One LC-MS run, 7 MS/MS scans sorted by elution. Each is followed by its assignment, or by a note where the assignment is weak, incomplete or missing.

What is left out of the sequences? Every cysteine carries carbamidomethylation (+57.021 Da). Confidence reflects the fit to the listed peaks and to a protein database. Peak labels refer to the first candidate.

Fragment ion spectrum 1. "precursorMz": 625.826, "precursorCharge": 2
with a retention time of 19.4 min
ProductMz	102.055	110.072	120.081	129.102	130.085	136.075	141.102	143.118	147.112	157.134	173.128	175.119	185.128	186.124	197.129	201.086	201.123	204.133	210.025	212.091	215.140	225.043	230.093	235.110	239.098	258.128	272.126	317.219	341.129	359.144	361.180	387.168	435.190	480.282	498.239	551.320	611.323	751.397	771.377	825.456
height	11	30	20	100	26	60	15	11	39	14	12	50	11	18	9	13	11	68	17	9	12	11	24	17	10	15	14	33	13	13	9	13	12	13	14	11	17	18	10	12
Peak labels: 129.102 is y1-H2O; 204.133 is y2; 136.075 is immonium Y; 147.112 is y1; 317.219 is y3; 130.085 is y1-NH3; 751.397 is y7; 186.124 is y2-H2O; 258.128 is b2-H2O; 272.126 is int. AEA; 387.168 is b3; 480.282 is y4; 435.190 is int. AEAY; 551.320 is y5; 102.055 is immonium E; 771.377 is b7
Shortlist: {"M(+15.99)KE(-18.01)IAEAYLGK": "highly likely, 85%"}
Protein match: Heat shock cognate 71 kDa protein (Hspa8, P63017)
Order not shown by the fragments: M1-E3, A5-E6

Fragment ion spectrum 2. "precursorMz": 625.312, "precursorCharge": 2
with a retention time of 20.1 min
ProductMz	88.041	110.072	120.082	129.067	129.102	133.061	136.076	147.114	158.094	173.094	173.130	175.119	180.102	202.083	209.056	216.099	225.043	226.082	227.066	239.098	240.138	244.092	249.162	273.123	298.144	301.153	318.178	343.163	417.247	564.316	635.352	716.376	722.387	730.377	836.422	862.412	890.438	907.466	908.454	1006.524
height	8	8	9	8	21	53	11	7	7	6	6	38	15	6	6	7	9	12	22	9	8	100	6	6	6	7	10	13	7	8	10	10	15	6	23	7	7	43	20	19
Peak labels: 244.092 is b2; 907.466 is y8; 175.119 is y1; 836.422 is y7; 227.066 is b2-NH3; 722.387 is y6; 343.163 is b3; 226.082 is b2-H2O; 635.352 is y5; 318.178 is y2; 120.082 is immonium F; 564.316 is y4; 88.041 is a1; 301.153 is y2-NH3; 417.247 is y3; 890.438 is y8-NH3; 216.099 is a2; 158.094 is y1-NH3; 202.083 is int. NS
Shortlist: {"DQVANSAFVE(+14.02)R": "highly likely, 90%"}
Protein match: Heat shock protein HSP 90-alpha (Hsp90aa1, P07901)
Order not shown by the fragments: D1-Q2

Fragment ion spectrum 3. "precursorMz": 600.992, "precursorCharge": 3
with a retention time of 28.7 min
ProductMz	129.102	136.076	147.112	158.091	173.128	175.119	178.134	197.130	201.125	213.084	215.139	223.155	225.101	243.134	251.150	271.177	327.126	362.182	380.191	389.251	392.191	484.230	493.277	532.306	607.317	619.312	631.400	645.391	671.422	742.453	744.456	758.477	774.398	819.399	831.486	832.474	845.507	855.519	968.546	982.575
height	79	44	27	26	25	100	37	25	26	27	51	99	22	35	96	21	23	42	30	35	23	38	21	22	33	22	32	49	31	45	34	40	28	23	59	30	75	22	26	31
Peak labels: 175.119 is y1; 223.155 is a2; 251.150 is b2; 845.507 is y7; 215.139 is int. TL; 645.391 is y5; 362.182 is b3-H2O; 758.477 is y6; 243.134 is int. LE; 389.251 is y3; 607.317 is b5; 982.575 is y8; 380.191 is b3; 158.091 is y1-NH3; 201.125 is int. SI; 197.130 is int. TL-H2O; 173.128 is int. SI-CO; 819.399 is b7; 532.306 is y4; 493.277 is b4; 271.177 is y2-NH3
Shortlist: {"HLEINPDHSIIE(+14.02)TLR": "highly likely, 90%"}
Protein match: Heat shock protein HSP 90-alpha (Hsp90aa1, P07901)
Order not shown by the fragments: H1-L2, P6-D7, T13-L14

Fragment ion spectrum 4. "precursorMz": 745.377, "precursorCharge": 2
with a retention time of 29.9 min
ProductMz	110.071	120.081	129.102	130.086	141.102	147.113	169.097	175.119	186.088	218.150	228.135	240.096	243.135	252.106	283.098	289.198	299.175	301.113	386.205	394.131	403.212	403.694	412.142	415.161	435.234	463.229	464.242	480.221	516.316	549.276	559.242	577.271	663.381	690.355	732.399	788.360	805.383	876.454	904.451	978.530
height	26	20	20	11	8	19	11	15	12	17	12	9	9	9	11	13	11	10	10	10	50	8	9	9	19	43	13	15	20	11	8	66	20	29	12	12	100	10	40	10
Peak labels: 120.081 is immonium F; 175.119 is y1; 732.399 is y7; 978.530 is y9
Shortlist: {"PPAMDFVTSAANLR": "about even, 55%"}

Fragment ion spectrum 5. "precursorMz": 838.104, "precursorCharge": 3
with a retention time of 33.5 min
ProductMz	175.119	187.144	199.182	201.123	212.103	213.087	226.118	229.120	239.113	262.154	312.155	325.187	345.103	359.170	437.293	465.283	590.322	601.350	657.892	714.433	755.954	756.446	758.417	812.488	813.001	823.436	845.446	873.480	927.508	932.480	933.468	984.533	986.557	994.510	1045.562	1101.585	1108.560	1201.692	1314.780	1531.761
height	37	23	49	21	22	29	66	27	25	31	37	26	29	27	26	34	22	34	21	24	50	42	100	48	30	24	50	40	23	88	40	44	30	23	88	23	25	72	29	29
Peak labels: 873.480 is y8; 175.119 is y1; 312.155 is b3-H2O; 986.557 is y9; 213.087 is b2-H2O; 1531.761 is y13; 1101.585 is y10
Shortlist: {"ETVVEVPQVTWE(+14.02)DIGGLEDVKR": "less likely, 30%", "ETVVE(+14.02)VPQVTWEDIGGLEDVKR": "less likely, 5%"}

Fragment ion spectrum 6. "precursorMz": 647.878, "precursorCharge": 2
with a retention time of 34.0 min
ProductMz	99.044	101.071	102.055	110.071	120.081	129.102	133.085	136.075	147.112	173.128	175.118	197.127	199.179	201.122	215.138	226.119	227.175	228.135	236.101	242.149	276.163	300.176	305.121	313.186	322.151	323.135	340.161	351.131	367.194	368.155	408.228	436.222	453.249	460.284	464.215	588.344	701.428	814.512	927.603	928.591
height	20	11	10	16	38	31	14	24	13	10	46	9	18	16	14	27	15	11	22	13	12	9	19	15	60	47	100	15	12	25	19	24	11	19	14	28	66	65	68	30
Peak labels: 340.161 is a4; 927.603 is y8; 701.428 is y6; 814.512 is y7; 175.118 is y1; 588.344 is y5; 368.155 is b4; 460.284 is y4; 313.186 is int. LQA; 351.131 is b4-NH3; 464.215 is b5-NH3; 276.163 is y2; 367.194 is int. D(-18.01)GVL; 101.071 is immonium Q
Shortlist: {"ND(-18.01)GVLLLQALTR": "highly likely, 85%"}
Protein match: General vesicular transport factor p115 (Uso1, Q9Z1Z0)
Order not shown by the fragments: N1-V4, A9-L10

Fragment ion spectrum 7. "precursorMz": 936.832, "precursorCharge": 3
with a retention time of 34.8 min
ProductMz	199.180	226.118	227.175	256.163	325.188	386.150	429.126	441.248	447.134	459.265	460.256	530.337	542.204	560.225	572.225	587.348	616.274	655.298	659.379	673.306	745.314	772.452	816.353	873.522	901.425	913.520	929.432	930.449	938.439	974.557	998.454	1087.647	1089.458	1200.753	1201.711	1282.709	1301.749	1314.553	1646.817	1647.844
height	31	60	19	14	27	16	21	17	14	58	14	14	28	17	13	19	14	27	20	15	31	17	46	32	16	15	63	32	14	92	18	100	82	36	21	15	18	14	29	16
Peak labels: 1089.458 is b10; 929.432 is b9; 816.353 is b8; 745.314 is b7; 325.188 is int. PQV; 587.348 is y5; 441.248 is y4-H2O; 386.150 is int. CPQ; 616.274 is b6; 256.163 is int. AAL
Shortlist: {"M(+15.99)SAS(-18.01)QLEALCPQVINAALALAAKPQSK": "less likely, 15%", "M(+15.99)S(-18.01)ASQLEALCPQVINAALALAAKPQSK": "less likely, 10%", "M(+15.99)SASQLE(-18.01)ALCPQVINAALALAAKPQSK": "less likely, 5%"}

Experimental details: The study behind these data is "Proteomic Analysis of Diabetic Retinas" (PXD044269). In terms of species, the sample is from Mus musculus. The study asks how diabetes changes the retinal proteome and O-glycoproteome in mice. Retinas from streptozotocin-induced diabetic and vehicle-treated control mice were taken 12 weeks after injection and analysed by global GeLC-MS/MS proteomics, with a separate O-glycan enriched workflow. Sample details: strain: C57BL/6J; material: retina; extract: global proteome (no glycan enrichment). Enzyme: trypsin. MS/MS on LTQ Orbitrap Velos, fragmentation by HCD.